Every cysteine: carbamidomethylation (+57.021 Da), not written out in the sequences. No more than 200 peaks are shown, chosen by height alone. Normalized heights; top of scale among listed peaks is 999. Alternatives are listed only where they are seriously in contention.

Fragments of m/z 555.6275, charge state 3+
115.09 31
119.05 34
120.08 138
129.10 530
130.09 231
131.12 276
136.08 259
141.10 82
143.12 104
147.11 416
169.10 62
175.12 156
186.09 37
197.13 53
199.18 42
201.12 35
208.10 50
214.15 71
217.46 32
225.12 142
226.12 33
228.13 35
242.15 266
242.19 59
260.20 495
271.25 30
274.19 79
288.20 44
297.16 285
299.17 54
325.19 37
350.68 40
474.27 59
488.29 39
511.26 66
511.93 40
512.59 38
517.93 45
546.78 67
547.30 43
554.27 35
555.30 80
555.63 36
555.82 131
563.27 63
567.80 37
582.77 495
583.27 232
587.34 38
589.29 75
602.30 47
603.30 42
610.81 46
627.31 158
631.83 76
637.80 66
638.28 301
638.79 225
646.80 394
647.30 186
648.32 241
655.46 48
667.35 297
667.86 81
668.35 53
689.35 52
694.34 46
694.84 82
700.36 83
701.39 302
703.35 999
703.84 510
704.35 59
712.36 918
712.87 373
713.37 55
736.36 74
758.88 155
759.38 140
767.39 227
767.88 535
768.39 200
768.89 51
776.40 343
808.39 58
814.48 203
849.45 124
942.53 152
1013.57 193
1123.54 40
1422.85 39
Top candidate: IQGIGAGFIPANLDLK and a calcium ion in place of two protons (+37.947 Da), position not fixed by the fragments (40%)
Neutral mass: 1663.861 Da
Peak identities:
712.36 → y14^2
767.88 → y15-NH3^2
129.10 → y1-H2O
260.20 → y2
147.11 → y1
712.87 → y14^2 M+1
776.40 → y15^2
242.15 → b2
130.09 → y1-NH3
767.39 → y15-H2O^2
768.39 → y15-NH3^2 M+1
627.31 → y12^2
225.12 → b2-NH3
120.08 → immonium F
214.15 → a2
242.19 → y2-H2O
808.39 → y7
713.37 → y14^2 M+2
299.17 → b3
768.89 → y15-NH3^2 M+2
517.93 → y15^3
186.09 → internal GAG
555.63 → precursor^3
228.13 → internal GIG

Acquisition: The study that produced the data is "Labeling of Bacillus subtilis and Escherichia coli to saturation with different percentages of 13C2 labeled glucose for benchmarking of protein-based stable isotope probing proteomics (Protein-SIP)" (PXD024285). Organisms in this study: Escherichia coli and Bacillus subtilis subsp. subtilis 6051-HGW. Cell pellets lysed in SDS/DTT buffer at 95 °C, FASP tryptic digestion; 400-800 ng peptides on C18 precolumn and 50 cm PepMap C18 column, 140 min gradient, Q Exactive Plus, MS1 resolution 70,000, data-dependent MS/MS. Peptides were generated by digestion with trypsin. Spectra were acquired by HCD fragmentation; the instrument was Q Exactive Plus.